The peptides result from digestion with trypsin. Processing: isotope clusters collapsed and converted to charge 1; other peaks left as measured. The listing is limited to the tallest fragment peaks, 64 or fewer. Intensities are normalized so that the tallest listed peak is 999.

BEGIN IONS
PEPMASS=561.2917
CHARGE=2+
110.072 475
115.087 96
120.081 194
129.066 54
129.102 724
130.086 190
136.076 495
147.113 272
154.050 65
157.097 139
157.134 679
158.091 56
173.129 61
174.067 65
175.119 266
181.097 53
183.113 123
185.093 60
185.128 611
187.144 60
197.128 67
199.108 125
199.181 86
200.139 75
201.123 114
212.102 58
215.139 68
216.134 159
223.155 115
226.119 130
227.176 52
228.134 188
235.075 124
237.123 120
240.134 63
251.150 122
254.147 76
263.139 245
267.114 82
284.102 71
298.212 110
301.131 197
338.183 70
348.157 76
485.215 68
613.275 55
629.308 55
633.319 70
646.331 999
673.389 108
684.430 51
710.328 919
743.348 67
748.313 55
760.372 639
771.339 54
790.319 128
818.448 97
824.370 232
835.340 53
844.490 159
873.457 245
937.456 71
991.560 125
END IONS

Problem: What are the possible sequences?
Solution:
  ALINPQM(ox)YR | 99%

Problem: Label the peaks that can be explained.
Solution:
y(1)	175.119
y(2)	338.183
y(3)	485.215
y(4)	613.275
y(5)	710.328
y(6)	824.370
y(7)	937.456
b(2)	185.128
b(3)	298.212
y(1)-NH3	158.091
y(5)-CH4SO	646.331
y(6)-CH4SO	760.372
y(7)-CH4SO	873.457
a(2)	157.134
imm. Y	136.076

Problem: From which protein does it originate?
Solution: E3 ubiquitin-protein ligase (LOC118269043, A0A9R0E0R1, Spodoptera frugiperda), residues 227 to 235 (other genes whose proteins hold it: 2).

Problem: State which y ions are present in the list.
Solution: y1, y2, y3, y4, y5, y6 and y7.

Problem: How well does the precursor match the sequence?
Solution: By calculation the m/z is 561.2922, which means an error of -1.0 ppm.

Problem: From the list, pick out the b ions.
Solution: b2 and b3.